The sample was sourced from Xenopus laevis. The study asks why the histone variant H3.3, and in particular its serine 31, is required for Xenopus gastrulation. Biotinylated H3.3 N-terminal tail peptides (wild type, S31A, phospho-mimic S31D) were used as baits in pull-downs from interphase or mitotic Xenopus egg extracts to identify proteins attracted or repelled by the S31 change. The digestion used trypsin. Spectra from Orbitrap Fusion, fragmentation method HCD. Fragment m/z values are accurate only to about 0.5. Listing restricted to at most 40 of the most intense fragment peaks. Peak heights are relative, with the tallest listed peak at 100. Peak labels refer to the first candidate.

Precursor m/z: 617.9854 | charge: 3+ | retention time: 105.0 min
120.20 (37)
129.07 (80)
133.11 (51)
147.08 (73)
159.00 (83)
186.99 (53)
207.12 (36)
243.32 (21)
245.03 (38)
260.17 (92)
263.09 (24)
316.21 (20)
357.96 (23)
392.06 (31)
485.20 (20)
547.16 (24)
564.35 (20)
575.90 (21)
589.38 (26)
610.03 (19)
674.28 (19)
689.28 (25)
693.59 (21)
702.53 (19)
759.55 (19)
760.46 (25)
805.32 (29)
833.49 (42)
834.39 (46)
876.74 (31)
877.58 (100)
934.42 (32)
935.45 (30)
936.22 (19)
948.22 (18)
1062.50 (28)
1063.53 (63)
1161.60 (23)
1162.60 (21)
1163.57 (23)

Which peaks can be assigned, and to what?
147.08 is y1 +K, 260.17 is y2 +I, 674.28 is y6, 805.32 is y7 +M, 934.42 is y8 +E, 1062.50 is y9 +K, 1161.60 is y10 +V, 702.53 is y12 2+ +EL, 833.49 is y14 2+ +FD, 876.74 is y15 2+ +S, 186.99 is b2 +VS, 129.07 is y1-H2O, 693.59 is y12-H2O 2+, 316.21 is b3-H2O, 159.00 is a2, 120.20 is immonium F, 1162.60 is y10 isotope

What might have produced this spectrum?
{"VSFDELVKEMVEADIK": "confident"}

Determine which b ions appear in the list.
b2.